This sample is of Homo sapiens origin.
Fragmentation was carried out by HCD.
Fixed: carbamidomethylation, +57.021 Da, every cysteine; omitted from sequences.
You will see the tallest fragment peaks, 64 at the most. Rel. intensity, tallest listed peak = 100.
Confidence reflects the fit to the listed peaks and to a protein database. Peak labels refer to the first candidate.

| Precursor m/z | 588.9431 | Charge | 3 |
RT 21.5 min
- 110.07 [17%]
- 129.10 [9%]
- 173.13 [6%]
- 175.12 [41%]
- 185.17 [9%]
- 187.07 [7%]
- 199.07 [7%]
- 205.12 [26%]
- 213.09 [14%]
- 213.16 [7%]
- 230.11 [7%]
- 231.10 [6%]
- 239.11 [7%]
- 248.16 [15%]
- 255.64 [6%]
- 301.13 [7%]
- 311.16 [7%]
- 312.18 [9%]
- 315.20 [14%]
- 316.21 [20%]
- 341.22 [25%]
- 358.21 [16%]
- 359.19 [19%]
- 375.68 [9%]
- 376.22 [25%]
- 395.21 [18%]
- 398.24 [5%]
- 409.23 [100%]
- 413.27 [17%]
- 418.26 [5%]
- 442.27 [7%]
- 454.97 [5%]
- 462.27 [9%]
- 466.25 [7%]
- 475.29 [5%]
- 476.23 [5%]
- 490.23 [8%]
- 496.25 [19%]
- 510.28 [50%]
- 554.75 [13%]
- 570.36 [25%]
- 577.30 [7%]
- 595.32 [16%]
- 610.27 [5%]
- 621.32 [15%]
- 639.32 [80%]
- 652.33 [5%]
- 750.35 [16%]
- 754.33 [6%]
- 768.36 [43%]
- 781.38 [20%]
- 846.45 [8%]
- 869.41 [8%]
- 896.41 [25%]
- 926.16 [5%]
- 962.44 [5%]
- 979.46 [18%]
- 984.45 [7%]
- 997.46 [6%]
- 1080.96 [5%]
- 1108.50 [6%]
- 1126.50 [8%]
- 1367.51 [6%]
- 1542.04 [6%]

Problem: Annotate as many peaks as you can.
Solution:
175.12: y1
312.18: y2
409.23: y3
205.12: y3²⁺
510.28: y4
255.64: y4²⁺
639.32: y5
768.36: y6
869.41: y7
984.45: y8
754.33: y13²⁺
395.21: b4
496.25: b5
595.32: b6
652.33: b7
781.38: b8
896.41: b9
997.46: b10
1126.50: b11
621.32: y5-H2O
311.16: y5-H2O²⁺
750.35: y6-H2O
375.68: y6-H2O²⁺
979.46: b10-H2O
490.23: b10-H2O²⁺
1108.50: b11-H2O
554.75: b11-H2O²⁺
187.07: GE internal
213.09: TE-H2O internal
231.10: TE internal
239.11: HT internal
110.07: H immonium

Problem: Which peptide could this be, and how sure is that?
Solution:
1) ASVHTVGEDTEETPHR (confidence 0.99)

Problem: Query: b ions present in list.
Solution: b4, b5, b6, b7, b8, b9, b10 and b11.

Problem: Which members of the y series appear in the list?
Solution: y1, y2, y3, y4, y5, y6, y7, y8 and y13.